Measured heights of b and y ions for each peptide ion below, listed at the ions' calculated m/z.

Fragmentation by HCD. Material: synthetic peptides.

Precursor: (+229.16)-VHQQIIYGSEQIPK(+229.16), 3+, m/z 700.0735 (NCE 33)
BEGIN PEAKS
237.168	6% = y2²⁺
297.682	4% = b3²⁺
329.239	2% = b1
361.711	45% = b4²⁺
376.276	16% = y1
418.253	39% = b5²⁺
466.298	6% = b2
473.328	100% = y2
474.795	20% = b6²⁺
556.327	6% = b7²⁺
584.837	5% = b8²⁺
586.413	8% = y3
594.356	5% = b3
628.353	3% = b9²⁺
692.875	4% = b10²⁺
714.471	3% = y4
722.415	8% = b4
756.904	4% = b11²⁺
835.499	11% = b5
948.583	12% = b6
987.567	4% = y7
1111.646	2% = b7
1150.631	3% = y8
END PEAKS

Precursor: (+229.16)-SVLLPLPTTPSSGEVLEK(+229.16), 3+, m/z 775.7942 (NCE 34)
BEGIN PEAKS
317.202	2% = b1
376.276	26% = y1
416.271	8% = b2
505.318	36% = y2
529.355	26% = b3
587.829	29% = y9²⁺
618.402	44% = y3
638.353	7% = y10²⁺
642.439	100% = b4
717.471	20% = y4
737.404	11% = y12²⁺
739.492	12% = b5
846.513	6% = y5
852.576	96% = b6
903.535	15% = y6
990.567	11% = y7
1050.676	6% = b8
1077.599	8% = y8
1151.724	12% = b9
1174.652	48% = y9
1275.699	3% = y10
1376.747	2% = y11
1473.800	4% = y12
END PEAKS

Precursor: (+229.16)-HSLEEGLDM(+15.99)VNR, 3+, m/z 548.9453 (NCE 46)
BEGIN PEAKS
175.119	30% = y1
184.118	18% = b1²⁺
227.634	19% = b2²⁺
284.176	6% = b3²⁺
289.162	14% = y2
348.698	7% = b4²⁺
367.229	78% = b1
388.230	17% = y3
413.219	2% = b5²⁺
454.261	100% = b2
498.272	4% = b7²⁺
535.266	5% = y4
567.345	25% = b3
650.293	7% = y5
696.388	17% = b4
820.398	2% = y7
825.430	6% = b5
882.452	6% = b6
END PEAKS